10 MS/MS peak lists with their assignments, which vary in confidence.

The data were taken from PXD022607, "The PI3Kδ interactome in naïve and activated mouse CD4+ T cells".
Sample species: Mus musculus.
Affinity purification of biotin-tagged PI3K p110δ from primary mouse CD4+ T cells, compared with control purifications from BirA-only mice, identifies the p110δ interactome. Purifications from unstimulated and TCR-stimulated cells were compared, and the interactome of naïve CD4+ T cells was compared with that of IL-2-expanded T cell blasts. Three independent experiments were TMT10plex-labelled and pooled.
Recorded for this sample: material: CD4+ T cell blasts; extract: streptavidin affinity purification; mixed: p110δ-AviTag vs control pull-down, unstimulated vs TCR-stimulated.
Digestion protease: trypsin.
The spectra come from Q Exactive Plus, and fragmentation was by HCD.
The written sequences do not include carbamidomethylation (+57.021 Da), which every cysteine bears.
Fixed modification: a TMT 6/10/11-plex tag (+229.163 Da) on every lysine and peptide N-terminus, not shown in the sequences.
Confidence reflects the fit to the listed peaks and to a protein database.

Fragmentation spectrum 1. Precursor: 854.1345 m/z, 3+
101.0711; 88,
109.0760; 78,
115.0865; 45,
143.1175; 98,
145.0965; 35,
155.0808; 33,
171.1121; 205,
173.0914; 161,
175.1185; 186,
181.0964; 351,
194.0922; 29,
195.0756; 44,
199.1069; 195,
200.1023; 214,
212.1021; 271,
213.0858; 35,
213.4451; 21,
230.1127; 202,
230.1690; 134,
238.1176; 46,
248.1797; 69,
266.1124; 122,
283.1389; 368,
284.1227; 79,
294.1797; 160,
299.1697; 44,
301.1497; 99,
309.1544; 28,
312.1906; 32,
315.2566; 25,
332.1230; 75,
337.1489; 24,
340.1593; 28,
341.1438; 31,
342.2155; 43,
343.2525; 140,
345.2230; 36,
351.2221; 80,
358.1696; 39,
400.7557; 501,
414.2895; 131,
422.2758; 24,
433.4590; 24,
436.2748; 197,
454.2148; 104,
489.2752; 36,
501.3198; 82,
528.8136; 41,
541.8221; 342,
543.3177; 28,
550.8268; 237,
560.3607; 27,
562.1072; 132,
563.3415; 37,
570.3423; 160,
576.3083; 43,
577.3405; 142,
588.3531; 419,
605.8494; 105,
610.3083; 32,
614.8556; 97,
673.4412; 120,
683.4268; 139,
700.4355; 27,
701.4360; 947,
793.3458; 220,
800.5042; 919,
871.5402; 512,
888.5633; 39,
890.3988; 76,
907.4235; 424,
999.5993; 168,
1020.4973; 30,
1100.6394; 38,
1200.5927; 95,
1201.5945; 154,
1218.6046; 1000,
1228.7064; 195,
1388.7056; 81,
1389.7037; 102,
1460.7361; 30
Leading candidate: none found

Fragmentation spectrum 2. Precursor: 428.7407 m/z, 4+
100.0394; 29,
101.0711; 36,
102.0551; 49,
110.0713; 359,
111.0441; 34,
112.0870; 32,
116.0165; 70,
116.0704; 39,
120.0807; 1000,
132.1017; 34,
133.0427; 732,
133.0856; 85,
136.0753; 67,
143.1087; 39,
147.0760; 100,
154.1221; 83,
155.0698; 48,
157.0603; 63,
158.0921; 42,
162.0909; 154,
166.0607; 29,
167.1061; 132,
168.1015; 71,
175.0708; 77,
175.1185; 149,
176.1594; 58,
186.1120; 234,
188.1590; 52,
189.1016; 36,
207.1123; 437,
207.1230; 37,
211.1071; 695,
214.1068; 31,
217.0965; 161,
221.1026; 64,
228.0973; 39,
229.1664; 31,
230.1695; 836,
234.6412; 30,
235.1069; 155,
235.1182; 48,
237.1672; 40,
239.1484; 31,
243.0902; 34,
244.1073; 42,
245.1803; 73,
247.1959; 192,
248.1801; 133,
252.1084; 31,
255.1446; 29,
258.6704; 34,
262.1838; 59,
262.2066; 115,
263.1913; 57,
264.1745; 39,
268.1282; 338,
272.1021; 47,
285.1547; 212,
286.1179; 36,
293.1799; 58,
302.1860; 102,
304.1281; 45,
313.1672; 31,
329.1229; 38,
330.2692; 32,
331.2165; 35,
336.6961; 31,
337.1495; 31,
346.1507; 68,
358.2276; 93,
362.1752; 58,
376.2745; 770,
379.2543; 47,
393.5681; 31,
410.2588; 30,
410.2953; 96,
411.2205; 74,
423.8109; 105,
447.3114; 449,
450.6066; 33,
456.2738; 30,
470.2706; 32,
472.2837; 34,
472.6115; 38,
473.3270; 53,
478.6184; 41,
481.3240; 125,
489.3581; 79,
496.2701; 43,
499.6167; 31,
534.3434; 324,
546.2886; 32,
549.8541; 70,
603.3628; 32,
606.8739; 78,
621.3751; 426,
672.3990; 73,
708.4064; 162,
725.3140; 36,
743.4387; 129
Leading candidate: not identified

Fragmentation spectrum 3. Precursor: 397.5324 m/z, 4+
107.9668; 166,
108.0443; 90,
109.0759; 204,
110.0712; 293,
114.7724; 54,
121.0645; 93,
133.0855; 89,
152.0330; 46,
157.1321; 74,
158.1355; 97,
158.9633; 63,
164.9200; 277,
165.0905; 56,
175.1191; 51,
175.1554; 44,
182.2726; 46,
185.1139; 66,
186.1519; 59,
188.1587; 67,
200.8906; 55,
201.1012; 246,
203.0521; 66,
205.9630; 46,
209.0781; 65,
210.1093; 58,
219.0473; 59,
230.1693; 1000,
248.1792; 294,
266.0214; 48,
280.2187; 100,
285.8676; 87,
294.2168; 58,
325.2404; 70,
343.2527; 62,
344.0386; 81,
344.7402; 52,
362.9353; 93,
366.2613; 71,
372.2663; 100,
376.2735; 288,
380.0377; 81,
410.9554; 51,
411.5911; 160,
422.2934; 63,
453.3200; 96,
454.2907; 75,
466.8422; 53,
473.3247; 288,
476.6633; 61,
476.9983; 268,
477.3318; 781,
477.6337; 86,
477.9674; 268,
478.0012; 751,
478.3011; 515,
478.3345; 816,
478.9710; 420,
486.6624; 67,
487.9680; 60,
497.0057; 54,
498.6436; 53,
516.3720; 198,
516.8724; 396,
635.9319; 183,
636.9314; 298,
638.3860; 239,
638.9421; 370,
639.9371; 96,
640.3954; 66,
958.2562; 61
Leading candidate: unknown

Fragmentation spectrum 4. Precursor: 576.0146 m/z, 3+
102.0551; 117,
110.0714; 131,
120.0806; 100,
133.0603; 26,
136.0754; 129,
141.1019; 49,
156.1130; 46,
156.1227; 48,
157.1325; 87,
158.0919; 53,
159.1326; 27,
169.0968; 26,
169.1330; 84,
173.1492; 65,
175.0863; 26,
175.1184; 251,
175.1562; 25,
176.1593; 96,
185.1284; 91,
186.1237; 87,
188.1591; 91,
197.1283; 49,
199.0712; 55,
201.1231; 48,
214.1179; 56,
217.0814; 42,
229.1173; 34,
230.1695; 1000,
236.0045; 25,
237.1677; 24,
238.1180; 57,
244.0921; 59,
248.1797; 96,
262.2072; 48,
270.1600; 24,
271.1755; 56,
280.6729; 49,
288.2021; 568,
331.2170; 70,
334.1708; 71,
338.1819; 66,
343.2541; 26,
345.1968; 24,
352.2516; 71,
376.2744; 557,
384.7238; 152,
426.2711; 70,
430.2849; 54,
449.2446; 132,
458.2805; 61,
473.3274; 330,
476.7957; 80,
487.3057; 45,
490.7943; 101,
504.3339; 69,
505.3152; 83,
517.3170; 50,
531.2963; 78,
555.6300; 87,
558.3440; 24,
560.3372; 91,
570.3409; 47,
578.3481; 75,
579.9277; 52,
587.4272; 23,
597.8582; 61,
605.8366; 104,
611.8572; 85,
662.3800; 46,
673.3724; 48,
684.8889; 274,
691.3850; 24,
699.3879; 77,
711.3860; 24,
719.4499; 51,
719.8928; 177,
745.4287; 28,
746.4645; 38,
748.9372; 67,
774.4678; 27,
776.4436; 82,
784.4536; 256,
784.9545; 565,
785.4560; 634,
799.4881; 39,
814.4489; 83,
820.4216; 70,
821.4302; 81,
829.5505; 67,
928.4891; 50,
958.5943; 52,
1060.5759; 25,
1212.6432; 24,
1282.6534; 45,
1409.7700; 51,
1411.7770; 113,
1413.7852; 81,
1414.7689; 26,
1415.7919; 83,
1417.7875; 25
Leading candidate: unknown

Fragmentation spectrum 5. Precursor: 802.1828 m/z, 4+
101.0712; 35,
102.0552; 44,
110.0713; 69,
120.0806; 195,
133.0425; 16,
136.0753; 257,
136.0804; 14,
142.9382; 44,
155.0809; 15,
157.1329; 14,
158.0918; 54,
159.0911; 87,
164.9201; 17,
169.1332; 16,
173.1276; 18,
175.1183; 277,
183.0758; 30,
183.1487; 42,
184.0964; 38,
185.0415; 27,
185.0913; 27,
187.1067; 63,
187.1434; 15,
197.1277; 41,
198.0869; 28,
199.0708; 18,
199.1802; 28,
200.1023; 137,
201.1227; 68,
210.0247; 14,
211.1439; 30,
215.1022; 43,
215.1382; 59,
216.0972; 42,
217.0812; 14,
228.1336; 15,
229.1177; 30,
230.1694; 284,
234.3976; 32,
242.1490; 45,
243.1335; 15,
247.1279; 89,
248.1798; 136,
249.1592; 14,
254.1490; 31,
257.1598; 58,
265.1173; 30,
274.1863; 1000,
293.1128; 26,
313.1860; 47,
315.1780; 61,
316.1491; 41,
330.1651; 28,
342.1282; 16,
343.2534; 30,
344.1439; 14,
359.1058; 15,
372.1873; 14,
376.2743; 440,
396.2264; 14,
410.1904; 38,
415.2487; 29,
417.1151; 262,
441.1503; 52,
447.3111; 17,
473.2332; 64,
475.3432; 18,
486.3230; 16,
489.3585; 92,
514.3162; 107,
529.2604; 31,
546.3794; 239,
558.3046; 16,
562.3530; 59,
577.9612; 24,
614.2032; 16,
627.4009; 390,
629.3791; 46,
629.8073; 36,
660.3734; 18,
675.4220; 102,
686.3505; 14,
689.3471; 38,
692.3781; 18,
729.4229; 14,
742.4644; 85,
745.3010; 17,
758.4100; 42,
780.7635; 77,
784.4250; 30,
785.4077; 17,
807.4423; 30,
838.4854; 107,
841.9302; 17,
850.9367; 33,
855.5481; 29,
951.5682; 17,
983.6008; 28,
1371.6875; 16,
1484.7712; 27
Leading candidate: no confident match

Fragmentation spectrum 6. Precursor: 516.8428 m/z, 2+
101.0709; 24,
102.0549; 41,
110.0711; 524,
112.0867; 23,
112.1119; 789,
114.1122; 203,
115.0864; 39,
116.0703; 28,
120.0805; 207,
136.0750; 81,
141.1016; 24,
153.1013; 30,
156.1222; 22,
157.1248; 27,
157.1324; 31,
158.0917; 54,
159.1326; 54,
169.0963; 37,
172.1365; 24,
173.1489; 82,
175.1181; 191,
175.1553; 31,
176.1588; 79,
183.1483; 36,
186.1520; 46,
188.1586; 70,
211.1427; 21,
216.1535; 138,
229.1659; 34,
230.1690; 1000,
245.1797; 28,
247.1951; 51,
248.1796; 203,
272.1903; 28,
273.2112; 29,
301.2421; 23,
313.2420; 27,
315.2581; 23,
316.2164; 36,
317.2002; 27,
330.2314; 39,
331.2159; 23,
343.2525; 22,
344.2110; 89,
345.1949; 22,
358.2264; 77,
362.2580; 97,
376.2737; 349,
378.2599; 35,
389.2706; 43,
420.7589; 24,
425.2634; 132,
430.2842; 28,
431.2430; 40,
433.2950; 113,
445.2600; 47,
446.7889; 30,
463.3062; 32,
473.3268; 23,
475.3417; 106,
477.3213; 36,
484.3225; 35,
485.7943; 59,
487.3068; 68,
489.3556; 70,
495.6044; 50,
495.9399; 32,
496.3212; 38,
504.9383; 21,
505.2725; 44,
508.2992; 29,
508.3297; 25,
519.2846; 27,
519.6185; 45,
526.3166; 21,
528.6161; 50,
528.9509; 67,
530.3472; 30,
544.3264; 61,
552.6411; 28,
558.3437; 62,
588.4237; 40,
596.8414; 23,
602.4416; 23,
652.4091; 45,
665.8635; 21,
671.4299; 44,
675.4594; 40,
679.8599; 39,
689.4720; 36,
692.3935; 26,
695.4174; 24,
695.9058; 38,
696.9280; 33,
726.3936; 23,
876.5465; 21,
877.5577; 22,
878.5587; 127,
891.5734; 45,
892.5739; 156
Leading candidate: no peptide assigned

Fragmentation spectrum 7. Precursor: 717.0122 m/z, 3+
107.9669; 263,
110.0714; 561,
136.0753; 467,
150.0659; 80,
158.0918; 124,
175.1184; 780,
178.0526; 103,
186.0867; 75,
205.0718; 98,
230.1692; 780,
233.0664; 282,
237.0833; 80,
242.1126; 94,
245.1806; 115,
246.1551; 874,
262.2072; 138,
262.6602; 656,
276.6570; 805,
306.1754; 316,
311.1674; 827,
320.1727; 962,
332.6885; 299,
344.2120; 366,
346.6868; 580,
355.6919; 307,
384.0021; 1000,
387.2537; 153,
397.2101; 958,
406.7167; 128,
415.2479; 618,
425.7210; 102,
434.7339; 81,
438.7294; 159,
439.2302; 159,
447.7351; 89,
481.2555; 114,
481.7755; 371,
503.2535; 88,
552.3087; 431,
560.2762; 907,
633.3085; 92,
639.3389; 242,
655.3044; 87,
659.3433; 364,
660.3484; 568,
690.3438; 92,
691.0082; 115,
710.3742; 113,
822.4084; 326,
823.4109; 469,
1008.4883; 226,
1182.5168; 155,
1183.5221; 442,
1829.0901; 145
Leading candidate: no reliable match

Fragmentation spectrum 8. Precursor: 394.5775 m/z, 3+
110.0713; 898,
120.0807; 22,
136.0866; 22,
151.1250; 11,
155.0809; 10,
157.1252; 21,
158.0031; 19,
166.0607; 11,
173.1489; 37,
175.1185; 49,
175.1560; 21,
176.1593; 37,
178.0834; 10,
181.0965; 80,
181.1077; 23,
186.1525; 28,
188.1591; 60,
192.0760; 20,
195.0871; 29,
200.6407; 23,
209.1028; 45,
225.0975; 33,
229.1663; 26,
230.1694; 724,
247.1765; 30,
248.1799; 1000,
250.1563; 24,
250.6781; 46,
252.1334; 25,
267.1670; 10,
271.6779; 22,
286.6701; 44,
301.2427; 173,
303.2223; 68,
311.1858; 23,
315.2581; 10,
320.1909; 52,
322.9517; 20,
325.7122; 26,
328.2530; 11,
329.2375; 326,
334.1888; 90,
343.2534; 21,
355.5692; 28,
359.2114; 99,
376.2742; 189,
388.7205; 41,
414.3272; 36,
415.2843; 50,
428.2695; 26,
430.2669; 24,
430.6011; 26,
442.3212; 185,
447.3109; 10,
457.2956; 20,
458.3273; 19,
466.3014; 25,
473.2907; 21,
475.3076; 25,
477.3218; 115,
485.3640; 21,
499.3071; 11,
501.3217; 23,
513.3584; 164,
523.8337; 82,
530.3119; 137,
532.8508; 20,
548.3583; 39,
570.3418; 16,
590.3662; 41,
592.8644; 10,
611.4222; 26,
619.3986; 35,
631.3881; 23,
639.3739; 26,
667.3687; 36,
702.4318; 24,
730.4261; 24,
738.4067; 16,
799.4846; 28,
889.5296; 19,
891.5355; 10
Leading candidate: none found

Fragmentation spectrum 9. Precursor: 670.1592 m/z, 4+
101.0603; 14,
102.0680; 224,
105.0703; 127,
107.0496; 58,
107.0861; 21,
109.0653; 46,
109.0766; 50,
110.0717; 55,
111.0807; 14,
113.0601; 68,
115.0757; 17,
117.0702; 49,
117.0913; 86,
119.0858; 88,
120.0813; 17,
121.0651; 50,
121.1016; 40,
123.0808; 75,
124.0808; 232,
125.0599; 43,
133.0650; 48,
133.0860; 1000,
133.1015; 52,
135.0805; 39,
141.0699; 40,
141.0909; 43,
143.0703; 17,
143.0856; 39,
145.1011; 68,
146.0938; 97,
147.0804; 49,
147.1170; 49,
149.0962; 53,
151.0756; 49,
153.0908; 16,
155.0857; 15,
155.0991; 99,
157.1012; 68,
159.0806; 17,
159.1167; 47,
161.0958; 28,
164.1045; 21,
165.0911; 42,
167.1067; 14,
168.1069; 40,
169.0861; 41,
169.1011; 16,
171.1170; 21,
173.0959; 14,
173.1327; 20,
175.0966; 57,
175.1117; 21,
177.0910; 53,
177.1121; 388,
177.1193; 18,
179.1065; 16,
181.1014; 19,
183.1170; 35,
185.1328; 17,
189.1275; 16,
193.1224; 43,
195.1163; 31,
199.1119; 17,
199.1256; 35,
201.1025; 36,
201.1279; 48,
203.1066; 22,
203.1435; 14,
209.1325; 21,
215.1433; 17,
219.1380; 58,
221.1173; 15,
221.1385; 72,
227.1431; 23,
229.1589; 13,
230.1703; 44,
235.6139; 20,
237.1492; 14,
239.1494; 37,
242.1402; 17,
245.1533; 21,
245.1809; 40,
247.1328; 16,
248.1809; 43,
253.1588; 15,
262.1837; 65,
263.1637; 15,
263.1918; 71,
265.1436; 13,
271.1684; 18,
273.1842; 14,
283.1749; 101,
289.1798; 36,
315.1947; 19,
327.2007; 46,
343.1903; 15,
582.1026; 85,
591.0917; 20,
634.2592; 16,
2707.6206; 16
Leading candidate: no confident match

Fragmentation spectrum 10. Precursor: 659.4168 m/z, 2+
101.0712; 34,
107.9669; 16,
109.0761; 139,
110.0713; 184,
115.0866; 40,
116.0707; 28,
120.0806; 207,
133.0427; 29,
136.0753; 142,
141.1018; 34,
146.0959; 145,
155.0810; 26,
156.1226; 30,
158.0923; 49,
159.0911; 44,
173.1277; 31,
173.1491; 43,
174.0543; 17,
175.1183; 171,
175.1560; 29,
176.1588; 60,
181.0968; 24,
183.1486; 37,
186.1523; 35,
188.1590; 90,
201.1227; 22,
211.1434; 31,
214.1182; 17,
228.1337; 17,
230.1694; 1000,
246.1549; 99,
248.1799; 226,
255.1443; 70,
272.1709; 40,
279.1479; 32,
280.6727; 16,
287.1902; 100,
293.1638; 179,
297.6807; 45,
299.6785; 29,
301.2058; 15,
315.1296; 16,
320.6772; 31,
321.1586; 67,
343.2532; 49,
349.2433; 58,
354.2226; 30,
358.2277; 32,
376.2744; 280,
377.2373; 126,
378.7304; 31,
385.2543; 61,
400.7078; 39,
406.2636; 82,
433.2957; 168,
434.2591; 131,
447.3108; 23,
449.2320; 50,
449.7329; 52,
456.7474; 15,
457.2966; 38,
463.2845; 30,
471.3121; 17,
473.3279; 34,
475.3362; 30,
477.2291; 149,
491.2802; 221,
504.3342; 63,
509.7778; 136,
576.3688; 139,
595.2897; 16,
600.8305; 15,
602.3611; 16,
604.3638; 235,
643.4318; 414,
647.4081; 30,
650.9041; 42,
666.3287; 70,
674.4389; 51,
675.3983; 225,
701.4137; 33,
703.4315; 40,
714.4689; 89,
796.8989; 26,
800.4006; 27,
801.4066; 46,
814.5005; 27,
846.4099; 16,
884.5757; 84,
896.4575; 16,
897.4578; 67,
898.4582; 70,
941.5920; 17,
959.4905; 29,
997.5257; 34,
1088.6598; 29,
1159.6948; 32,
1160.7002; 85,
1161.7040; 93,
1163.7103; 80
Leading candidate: FNLAPLGK
Estimated probability: 0.65
Annotated peaks:
mz,ion
120.0806,immonium F
230.1694,cleaved tag
349.2433,a1
376.2744,y1
377.2373,b1
433.2957,y2
463.2845,a2
491.2802,b2
576.3688,a3
604.3638,b3
643.4318,y4
647.4081,a4
650.9041,p-NH3 2+
675.3983,b4
714.4689,y5
941.5920,y7